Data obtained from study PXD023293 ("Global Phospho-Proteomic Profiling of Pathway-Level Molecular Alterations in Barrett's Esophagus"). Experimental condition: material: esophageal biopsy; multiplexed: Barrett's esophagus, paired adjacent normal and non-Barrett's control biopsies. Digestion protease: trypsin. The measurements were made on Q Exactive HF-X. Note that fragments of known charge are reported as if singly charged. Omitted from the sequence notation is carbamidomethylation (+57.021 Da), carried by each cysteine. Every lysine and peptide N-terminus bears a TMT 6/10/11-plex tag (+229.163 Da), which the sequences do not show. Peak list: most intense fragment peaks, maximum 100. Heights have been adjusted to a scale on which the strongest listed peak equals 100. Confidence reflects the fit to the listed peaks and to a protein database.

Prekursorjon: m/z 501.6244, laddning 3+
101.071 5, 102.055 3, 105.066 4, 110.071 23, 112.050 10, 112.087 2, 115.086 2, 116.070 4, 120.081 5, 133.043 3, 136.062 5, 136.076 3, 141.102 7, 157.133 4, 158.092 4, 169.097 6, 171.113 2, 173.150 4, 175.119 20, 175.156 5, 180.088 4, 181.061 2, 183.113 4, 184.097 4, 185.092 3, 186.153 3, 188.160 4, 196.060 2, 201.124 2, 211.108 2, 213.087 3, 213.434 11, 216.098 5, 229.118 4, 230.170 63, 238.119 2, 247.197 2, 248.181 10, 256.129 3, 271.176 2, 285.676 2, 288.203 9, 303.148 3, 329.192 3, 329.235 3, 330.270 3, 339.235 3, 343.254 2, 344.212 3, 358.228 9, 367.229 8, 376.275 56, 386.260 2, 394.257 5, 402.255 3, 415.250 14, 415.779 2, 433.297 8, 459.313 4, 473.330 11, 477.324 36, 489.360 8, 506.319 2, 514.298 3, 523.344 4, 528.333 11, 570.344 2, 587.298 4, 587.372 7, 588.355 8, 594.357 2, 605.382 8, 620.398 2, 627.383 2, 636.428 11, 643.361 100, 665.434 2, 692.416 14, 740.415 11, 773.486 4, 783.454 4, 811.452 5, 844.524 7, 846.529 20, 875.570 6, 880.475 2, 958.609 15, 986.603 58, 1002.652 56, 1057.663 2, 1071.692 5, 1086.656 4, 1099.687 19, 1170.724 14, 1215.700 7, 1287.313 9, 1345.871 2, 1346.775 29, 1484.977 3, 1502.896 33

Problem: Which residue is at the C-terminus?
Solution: Lysine, written K.

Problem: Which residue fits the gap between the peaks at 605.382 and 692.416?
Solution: Gap 87.034: serine (S), residue mass 87.032.

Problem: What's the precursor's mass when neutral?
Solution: 1501.851 Da, calculated as (m/z − 1.00728) × 3.

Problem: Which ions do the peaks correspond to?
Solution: 101.07 = imm Q, 230.17 = whole tag, 238.12 = internal-PAS-18, 256.13 = internal-PAS, 358.23 = b1, 376.28 = y1, 415.25 = b2, 459.31 = y2-18, 477.32 = y2, 528.33 = b3, 587.37 = y3-18, 588.36 = y3-17, 605.38 = y3, 643.36 = b4, 692.42 = y4, 740.42 = b5, 783.45 = a6, 811.45 = b6, 880.48 = b7-18

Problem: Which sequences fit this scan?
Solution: QGLDPASQTK
Match confidence: 99%
Alternative assignments: none in contention

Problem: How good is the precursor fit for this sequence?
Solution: The calculated m/z equals 501.6241; accordingly, the error equals +0.5 ppm.

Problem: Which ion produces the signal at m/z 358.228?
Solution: m/z 358.228 is b1: the first residue (Q), charge 1+.

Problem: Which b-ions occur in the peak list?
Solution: b1, b2, b3, b4, b5 and b6.

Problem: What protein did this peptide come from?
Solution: Kinesin light chain 2 (KLC2, Q9H0B6), residues 481 to 490.